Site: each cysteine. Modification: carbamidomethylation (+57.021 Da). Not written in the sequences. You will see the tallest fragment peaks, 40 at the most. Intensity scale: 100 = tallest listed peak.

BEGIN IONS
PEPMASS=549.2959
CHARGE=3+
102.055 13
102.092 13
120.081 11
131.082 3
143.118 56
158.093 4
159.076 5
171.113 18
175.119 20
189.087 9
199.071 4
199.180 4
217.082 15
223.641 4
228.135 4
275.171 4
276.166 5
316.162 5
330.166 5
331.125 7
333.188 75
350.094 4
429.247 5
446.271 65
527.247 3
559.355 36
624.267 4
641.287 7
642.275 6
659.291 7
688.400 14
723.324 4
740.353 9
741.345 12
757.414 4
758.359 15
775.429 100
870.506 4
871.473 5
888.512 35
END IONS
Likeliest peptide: GLGTSENVLSEILGTR
Confidence: firm
PTMs: none
Monoisotopic mass: 1644.8683 Da
Mass error: -1.5 ppm
Matched intensity: 93%
Neutral mass: 1644.866 Da
What each peak is: immonium E 102.055, internal-GT-CO 131.082, a2 143.118, y1-NH3 158.093, internal-GT 159.076, b2 171.113, y1 175.119, internal-TS 189.087, internal-SE-H2O 199.071, internal-SE 217.082, y4++ 223.641, b3 228.135, y2 276.166, y3-NH3 316.162, internal-LSE 330.166, internal-SEN 331.125, y3 333.188, y4-NH3 429.247, y4 446.271, b6-H2O 527.247, y5 559.355, b7-H2O 641.287, b7-NH3 642.275, b7 659.291, y6 688.400, b8-H2O 740.353, b8-NH3 741.345, y7-H2O 757.414, b8 758.359, y7 775.429, y8-H2O 870.506, y8-NH3 871.473, y8 888.512

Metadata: The analysed material came from Danio rerio. Peptides were produced with trypsin as the protease. Mass spectrometer: Q Exactive. Where isotope peaks gave a fragment's charge, it was converted to its singly charged m/z.